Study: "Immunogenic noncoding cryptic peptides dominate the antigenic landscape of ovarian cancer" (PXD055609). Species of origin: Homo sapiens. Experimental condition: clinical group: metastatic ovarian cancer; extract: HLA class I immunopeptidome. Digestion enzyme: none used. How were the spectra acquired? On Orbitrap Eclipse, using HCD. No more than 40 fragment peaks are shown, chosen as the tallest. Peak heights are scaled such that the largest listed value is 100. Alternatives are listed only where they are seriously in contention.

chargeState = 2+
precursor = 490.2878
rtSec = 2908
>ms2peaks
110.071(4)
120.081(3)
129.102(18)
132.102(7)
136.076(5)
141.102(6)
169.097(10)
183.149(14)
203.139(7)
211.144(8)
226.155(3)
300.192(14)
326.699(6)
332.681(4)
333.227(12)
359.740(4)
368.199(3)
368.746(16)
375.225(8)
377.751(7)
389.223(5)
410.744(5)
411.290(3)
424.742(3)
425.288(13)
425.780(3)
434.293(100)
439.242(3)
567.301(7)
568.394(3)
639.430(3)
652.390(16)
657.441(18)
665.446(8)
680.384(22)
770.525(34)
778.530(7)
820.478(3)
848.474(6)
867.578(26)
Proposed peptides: {"GPQRQLPAL": "confident"}
Mods: none
Mass error: -0.0 ppm
Protein match: Protein KRI1 homolog (KRI1, Q8N9T8)
Protein positions: 611-619
Species: Homo sapiens
Measured neutral mass: 978.561 Da
Residues whose order the peaks leave open: G1-R4
Identified fragments: {"y1": 132.102, "y2": 203.139, "y3": 300.192, "b7++": 389.223, "b8++": 424.742, "b4": 439.242, "b5": 567.301, "a6": 652.390, "b6": 680.384, "a8": 820.478, "b8": 848.474}